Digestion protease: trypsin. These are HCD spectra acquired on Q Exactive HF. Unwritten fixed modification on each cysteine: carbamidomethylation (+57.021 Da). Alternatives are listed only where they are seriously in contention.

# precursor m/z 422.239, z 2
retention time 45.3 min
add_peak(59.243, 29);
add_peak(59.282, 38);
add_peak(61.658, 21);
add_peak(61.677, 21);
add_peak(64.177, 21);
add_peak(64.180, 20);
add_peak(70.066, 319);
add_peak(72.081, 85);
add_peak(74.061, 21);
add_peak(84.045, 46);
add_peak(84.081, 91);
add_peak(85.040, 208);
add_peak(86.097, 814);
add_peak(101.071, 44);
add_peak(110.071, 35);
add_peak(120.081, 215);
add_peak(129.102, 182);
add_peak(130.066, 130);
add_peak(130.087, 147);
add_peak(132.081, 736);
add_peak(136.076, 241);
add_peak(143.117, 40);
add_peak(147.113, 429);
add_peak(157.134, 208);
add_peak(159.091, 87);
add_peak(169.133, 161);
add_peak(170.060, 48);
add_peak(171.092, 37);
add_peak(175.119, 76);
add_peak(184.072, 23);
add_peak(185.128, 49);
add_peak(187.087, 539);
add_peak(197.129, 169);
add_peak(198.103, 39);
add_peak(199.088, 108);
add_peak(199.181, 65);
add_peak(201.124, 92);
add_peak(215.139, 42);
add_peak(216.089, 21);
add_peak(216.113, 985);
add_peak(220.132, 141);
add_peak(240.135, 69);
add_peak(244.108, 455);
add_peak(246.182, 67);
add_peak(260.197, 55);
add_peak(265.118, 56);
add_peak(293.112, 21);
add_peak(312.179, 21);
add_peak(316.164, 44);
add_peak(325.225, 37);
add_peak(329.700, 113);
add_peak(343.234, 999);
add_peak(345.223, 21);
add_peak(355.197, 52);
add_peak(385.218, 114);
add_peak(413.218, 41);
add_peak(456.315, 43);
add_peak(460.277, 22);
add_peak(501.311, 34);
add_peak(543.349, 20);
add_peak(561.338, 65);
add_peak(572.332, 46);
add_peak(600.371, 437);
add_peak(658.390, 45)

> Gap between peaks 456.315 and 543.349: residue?
Delta = 87.034; match: serine (S) (residue mass 87.032).

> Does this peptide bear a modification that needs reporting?
No, none.

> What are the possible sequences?
GWGSIPVK (prob. 99%)

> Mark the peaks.
imm(P) at 70.066; imm(V) at 72.081; imm(K-NH3) at 84.081; imm(L/I) at 86.097; y1-H2O at 129.102; y1-NH3 at 130.087; y1 at 147.113; imm(W) at 159.091; internal PV-CO at 169.133; internal PV at 197.129; internal SI at 201.124; a2 at 216.113; b2 at 244.108; y2 at 246.182; y3-H2O at 325.225; y3 at 343.234; internal GSIP at 355.197; y7-NH3²⁺ at 385.218; y4 at 456.315; y5 at 543.349; y6 at 600.371

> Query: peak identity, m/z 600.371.
The ion y6 gives the peak at m/z 600.371; it corresponds to the last 6 residues (GSIPVK), charge 1+.

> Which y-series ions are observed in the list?
y1, y2, y3, y4, y5 and y6.

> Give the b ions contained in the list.
b2.

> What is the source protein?
Uncharacterized protein, isoform L (Dmel\CG1674, H9XVM9), residues 879 to 886; it is shared, with other genes numbering 2.